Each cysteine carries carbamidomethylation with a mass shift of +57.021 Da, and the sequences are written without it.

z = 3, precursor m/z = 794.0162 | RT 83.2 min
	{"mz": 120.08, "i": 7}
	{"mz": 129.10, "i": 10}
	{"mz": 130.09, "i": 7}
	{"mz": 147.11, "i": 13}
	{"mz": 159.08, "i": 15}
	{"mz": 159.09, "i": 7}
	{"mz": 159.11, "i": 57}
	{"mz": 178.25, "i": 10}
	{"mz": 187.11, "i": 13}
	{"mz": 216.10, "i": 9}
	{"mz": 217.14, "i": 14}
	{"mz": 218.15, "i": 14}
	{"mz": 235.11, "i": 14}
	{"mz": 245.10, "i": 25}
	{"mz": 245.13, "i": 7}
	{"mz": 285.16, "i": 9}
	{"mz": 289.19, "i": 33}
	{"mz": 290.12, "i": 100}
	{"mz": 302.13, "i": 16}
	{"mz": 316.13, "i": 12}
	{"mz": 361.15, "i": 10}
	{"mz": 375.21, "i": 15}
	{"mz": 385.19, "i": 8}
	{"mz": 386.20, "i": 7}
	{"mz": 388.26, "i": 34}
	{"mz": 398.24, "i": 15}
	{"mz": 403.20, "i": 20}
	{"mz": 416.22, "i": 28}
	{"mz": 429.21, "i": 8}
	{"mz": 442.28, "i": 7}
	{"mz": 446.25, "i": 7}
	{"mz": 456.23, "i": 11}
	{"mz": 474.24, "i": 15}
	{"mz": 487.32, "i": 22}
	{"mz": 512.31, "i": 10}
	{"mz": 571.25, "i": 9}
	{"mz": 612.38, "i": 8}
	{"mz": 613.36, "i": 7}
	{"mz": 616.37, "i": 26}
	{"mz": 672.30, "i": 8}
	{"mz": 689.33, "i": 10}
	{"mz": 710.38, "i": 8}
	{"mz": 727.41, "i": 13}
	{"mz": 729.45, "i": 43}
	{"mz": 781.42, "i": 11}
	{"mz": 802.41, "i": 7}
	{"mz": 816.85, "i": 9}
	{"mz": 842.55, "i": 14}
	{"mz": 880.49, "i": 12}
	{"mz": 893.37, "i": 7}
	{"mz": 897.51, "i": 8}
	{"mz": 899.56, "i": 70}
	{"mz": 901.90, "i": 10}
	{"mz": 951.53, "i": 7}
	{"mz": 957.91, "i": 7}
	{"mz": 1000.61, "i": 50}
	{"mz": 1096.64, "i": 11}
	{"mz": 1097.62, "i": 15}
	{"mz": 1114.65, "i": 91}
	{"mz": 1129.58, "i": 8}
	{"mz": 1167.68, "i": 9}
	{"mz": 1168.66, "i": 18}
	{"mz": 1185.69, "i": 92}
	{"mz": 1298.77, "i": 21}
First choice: SVDFEGIGSNVSVADATYNPGDK, carrying a potassium ion in place of a proton (+37.956 Da) at an undetermined site [30%]
Measured neutral mass: 2379.027 Da
Peak annotations:
immonium F	120.08
y1-H2O	129.10
y1-NH3	130.09
y1	147.11
a2	159.11
b2	187.11
b3	302.13
y4	416.22
y16++	816.85
y18-NH3++	893.37
y18++	901.90
y19-NH3++	957.91

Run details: The material is from Moorella thermoacetica ATCC 39073. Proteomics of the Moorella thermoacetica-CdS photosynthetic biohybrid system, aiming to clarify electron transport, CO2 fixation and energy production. Recorded for this sample: strain: ATCC 39073. Enzyme: trypsin. Instrument: Orbitrap Fusion Lumos (fragmentation by HCD).